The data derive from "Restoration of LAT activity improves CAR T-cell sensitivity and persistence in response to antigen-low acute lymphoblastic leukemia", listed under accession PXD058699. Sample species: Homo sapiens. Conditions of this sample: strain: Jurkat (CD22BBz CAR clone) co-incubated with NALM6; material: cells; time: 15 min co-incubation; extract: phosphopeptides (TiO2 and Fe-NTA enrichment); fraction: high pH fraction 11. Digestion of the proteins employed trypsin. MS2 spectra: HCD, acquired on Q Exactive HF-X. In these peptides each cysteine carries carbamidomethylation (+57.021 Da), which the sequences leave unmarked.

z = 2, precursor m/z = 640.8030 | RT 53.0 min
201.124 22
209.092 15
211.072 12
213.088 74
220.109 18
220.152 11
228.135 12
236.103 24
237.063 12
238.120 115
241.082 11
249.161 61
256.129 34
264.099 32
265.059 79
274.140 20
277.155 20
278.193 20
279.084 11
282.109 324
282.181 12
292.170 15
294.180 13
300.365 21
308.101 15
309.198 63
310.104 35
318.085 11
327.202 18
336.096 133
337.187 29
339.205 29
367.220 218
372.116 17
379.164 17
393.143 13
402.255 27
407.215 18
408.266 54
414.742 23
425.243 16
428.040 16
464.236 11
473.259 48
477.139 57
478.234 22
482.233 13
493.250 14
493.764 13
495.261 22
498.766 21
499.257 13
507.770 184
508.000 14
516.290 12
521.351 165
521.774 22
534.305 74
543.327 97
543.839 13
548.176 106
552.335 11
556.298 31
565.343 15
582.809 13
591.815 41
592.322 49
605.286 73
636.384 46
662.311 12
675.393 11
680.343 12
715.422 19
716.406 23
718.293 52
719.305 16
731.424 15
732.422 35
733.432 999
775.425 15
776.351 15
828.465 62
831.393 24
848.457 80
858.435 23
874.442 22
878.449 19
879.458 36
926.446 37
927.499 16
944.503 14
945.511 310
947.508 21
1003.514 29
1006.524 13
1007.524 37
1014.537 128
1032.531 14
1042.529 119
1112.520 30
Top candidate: APS(ph)PDPDLVQR(+6), 0.99
Elemental formula: C45[13C]6H84N15O21P
Calculated mass: 1279.5905 Da
Bond coverage: 9 of 10
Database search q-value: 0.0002
Protein: Autism susceptibility gene 2 protein (AUTS2, Q8WXX7)
Protein's organism: Homo sapiens
Order not shown by the fragments: Q10-R11
Fragment matches: y2 = 309.198; y3 = 408.266; y4 = 521.351; y5 = 636.384; y6 = 733.432; y6(2+) = 367.220; y7 = 848.457; y8 = 945.511; y8(2+) = 473.259; y9 = 1112.520; y10(2+) = 605.286; b3 = 336.096; b5 = 548.176; y2-17 = 292.170; y6-18 = 715.422; y6-17 = 716.406; y8-18 = 927.499; y9-98 = 1014.537; y9-98(2+) = 507.770; y10-98(2+) = 556.298; b3-98 = 238.120; b3-18 = 318.085; a3 = 308.101; precursor-98(2+) = 591.815; internal PD = 213.088; internal VQ = 228.135; internal PS(ph)-28 = 237.063; internal PS(ph) = 265.059; internal PDLV = 425.243; internal PS(ph)PD = 477.139; precursor-98(2+) iso1 = 592.322